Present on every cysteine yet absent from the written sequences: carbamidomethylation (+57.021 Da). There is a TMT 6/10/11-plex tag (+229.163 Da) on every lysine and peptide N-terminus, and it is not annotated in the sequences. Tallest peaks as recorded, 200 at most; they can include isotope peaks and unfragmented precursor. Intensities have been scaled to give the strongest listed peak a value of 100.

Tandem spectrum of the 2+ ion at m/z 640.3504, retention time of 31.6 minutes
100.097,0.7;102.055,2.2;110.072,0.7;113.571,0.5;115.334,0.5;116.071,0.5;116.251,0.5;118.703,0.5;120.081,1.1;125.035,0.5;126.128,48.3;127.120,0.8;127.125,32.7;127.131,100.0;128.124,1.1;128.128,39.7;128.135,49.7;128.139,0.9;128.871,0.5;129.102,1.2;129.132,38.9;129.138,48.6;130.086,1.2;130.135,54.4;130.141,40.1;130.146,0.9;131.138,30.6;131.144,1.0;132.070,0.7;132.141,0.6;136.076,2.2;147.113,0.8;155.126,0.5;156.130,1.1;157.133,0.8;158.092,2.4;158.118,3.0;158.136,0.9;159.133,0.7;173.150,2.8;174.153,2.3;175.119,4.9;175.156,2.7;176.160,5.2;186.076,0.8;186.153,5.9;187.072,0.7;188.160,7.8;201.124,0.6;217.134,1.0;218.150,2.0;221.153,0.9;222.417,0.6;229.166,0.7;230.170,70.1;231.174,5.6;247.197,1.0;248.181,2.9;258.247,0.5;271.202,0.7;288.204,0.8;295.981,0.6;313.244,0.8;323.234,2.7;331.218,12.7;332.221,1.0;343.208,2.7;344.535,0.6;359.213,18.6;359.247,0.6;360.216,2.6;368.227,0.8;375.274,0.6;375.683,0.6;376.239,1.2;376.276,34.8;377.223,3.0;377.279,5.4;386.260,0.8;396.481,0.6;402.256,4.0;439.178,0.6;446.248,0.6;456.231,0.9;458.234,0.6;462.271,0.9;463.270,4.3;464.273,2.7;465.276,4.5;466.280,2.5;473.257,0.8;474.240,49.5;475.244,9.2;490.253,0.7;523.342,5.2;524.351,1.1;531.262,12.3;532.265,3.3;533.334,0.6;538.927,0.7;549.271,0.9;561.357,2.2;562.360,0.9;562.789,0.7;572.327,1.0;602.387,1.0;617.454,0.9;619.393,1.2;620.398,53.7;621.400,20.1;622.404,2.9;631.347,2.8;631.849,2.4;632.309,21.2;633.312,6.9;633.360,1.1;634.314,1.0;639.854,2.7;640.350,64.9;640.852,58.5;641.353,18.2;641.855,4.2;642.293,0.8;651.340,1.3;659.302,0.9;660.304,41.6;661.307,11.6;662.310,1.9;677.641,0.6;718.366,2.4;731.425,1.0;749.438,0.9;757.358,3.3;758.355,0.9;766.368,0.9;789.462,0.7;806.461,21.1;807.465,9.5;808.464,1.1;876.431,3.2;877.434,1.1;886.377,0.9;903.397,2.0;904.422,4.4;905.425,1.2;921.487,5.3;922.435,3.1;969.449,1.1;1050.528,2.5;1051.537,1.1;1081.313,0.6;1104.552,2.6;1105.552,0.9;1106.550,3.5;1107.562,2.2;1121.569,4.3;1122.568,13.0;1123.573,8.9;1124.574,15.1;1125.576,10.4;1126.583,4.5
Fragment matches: 102.055 is imm E, 120.081 is imm F, 126.128 is reporter ion, 127.120 is reporter ion, 127.125 is reporter ion, 127.131 is reporter ion, 128.124 is reporter ion, 128.128 is reporter ion, 128.135 is reporter ion, 128.139 is reporter ion, 129.132 is reporter ion, 129.138 is reporter ion, 130.135 is reporter ion, 130.141 is reporter ion, 130.146 is reporter ion, 131.138 is reporter ion, 131.144 is reporter ion, 132.141 is reporter ion 13C, 187.072 is GE internal, 230.170 is whole tag, 231.174 is whole tag 13C, 331.218 is a1, 332.221 is a1 13C, 359.213 is b1, 359.247 is y1-NH3, 360.216 is b1 13C, 376.276 is y1, 377.279 is y1 13C, 446.248 is a2, 456.231 is b2-H2O, 474.240 is b2, 475.244 is b2 13C, 523.342 is y2, 524.351 is y2 13C, 531.262 is b3, 532.265 is b3 13C, 602.387 is y3-H2O, 620.398 is y3, 621.400 is y3 13C, 622.404 is y3 13C2, 631.347 is precursor-H2O++, 631.849 is precursor-H2O++ 13C, 632.309 is a4, 633.312 is a4 13C, 634.314 is a4 13C2, 640.350 is precursor++, 640.852 is precursor++ 13C, 641.353 is precursor++ 13C2, 641.855 is precursor++ 13C3, 642.293 is b4-H2O, 660.304 is b4, 661.307 is b4 13C, 662.310 is b4 13C2, 731.425 is y4-H2O, 749.438 is y4, 757.358 is b5, 758.355 is b5 13C, 806.461 is y5, 807.465 is y5 13C, 808.464 is y5 13C2, 876.431 is a6, 877.434 is a6 13C, 904.422 is b6, 905.425 is b6 13C, 921.487 is y6
Top candidate: EDGEPFK 99%
Mods: only the fixed ones | Monoisotopic mass: 1278.6862 Da | Share of listed intensity explained: 85% | Cleavages seen: 6 of 6 | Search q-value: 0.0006 | Protein match: Nebulin-related-anchoring protein (Nrap, Q80XB4) | Residues: 90-96 | Neutral mass: 1278.686 Da | Residues whose order the peaks leave open: none

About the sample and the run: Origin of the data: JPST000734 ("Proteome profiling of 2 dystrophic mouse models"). Organism: Mus musculus. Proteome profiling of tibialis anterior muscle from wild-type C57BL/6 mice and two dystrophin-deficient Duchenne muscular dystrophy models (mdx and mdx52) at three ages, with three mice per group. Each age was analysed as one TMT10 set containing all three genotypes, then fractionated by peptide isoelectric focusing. Sample conditions: strain: C57BL/6 background; material: tibialis anterior muscle; health: mixed: healthy and Duchenne muscular dystrophy models; time: 80 weeks of age; multiplexed genotypes: wild type, mdx, mdx52 (3 mice each); fraction: IEF fraction 23. Proteins were proteolysed with trypsin. The peptide ions were fragmented by HCD; the mass spectrometer was Q Exactive.